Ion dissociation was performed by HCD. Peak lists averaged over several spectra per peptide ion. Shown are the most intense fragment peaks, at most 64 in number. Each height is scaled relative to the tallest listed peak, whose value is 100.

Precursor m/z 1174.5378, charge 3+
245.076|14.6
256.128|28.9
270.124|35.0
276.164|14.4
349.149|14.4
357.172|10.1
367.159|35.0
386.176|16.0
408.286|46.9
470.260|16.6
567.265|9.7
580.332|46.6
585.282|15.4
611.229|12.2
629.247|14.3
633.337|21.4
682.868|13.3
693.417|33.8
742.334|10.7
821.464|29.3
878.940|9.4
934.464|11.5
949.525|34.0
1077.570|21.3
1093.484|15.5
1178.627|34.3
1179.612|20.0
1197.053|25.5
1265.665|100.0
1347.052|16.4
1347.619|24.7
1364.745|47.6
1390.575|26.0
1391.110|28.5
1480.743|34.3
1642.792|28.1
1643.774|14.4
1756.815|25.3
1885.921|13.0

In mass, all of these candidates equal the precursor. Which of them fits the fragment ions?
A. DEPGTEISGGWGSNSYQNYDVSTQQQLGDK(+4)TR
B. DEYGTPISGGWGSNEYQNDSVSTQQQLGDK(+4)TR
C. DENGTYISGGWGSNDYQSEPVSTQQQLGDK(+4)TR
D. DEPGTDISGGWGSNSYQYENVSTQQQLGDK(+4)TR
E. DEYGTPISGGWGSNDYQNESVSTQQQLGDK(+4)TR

Answer: A, DEPGTEISGGWGSNSYQNYDVSTQQQLGDK(+4)TR.

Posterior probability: 99%
Labelled peaks: b2 at 245.076 | internal-PGT at 256.128 | y2 at 276.164 | y3 at 408.286 | y5 at 580.332 | internal-PGTEIS at 585.282 | b6-H2O at 611.229 | b6 at 629.247 | y11²⁺ at 633.337 | y12²⁺ at 682.868 | y6 at 693.417 | b7 at 742.334 | y7 at 821.464 | y15²⁺ at 878.940 | y16-NH3²⁺ at 934.464 | y8 at 949.525 | y9 at 1077.570 | y10 at 1178.627 | y10 isotope at 1179.612 | y21²⁺ at 1197.053 | y11 at 1265.665 | y12 at 1364.745 | y14 at 1642.792 | y14 isotope at 1643.774 | y15 at 1756.815